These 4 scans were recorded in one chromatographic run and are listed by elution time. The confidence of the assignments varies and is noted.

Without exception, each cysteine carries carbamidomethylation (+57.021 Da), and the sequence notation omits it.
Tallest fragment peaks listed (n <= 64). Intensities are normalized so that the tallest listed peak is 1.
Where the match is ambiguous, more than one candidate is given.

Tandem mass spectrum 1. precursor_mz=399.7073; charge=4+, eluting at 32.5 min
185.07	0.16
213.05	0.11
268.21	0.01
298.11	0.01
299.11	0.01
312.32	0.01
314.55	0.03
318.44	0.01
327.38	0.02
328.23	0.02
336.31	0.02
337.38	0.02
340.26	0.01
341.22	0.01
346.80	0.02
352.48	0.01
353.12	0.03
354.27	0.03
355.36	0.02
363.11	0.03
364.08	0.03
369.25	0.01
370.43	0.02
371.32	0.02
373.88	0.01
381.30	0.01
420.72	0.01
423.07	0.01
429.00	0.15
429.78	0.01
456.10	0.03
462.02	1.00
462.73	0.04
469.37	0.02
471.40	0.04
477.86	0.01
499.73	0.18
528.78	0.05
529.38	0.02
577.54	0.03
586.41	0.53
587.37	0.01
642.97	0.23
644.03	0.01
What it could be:
  VLVLDDTNHERER | strong, 95%
Interpreted peaks: y7(2+) at 471.40, y7(3+) at 314.55, y8(2+) at 528.78, y8(3+) at 353.12, y9(2+) at 586.41, y10(2+) at 642.97, y10(3+) at 429.00, y11(3+) at 462.02, y12(3+) at 499.73, b2 at 213.05, a2 at 185.07

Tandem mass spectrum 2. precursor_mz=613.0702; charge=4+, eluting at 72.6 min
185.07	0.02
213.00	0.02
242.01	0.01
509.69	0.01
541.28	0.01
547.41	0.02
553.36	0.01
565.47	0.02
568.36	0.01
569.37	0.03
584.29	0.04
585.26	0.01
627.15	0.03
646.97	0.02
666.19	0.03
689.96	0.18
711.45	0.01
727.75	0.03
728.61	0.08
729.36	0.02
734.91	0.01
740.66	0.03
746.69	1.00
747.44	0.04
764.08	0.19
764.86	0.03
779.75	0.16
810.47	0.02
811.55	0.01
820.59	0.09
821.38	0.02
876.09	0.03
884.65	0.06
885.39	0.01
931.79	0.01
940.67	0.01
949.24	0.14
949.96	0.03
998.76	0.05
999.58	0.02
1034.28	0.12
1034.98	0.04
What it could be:
  IVGIAVEQLAYYHHDWFIFK | very strong, 99%
Interpreted peaks: y9(2+) at 646.97, y10(2+) at 728.61, y11(2+) at 764.08, y12(2+) at 820.59, y13(2+) at 884.65, y14(2+) at 949.24, y15(2+) at 998.76, y15(3+) at 666.19, y16(2+) at 1034.28, y16(3+) at 689.96, y18(3+) at 746.69, y19(3+) at 779.75, b2 at 213.00, b8 at 810.47, b8+i at 811.55

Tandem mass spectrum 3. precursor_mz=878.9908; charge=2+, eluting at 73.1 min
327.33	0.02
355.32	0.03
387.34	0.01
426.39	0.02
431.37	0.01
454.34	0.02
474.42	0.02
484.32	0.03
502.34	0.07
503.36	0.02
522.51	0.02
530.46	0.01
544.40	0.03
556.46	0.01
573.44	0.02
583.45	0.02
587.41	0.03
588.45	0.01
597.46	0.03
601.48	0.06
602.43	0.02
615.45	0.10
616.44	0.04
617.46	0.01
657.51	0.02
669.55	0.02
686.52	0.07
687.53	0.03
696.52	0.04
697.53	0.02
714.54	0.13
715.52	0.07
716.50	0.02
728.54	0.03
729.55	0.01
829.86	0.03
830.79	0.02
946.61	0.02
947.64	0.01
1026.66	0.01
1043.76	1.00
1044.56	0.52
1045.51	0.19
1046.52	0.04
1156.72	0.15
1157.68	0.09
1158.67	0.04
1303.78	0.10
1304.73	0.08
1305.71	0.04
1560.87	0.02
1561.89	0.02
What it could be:
  VPSGLFIPSMAIGAIAGR | very strong, 99%
Interpreted peaks: y6 at 544.40, y7 at 657.51, y8 at 728.54, y10 at 946.61, y11 at 1043.76, y12 at 1156.72, y13 at 1303.78, b5 at 454.34, b6 at 601.48, b7 at 714.54, b6-18 at 583.45, b7-18 at 696.52, a5 at 426.39, a6 at 573.44, a7 at 686.52, b6+i at 602.43, b7-18+i at 697.53, b7+i at 715.52, y8+i at 729.55, y10+i at 947.64, y11+i at 1044.56, y12+i at 1157.68, y13+i at 1304.73

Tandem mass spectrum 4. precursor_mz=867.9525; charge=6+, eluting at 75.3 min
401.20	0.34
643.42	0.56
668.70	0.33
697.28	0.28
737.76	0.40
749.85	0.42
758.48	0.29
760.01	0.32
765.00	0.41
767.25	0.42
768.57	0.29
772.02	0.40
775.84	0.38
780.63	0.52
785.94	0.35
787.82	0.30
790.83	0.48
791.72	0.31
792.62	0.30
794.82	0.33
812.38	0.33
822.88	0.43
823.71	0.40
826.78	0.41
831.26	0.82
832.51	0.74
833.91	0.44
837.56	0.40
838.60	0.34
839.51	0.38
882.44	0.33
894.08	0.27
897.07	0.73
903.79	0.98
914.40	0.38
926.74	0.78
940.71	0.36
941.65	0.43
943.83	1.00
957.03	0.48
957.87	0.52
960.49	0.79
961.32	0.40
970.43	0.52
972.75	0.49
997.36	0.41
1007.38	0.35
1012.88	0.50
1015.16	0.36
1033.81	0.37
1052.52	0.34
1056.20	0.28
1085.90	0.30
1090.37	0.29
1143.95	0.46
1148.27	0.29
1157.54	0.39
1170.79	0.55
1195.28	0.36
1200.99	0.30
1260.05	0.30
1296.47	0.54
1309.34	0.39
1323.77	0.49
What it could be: unidentified

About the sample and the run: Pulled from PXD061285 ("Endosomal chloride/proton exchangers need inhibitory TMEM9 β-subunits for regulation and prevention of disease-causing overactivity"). Sample organism: Mus musculus. The sample was digested using trypsin. Precursors were fragmented using CID; instrument: LTQ Orbitrap Elite. Fragment m/z values are accurate only to about 0.5.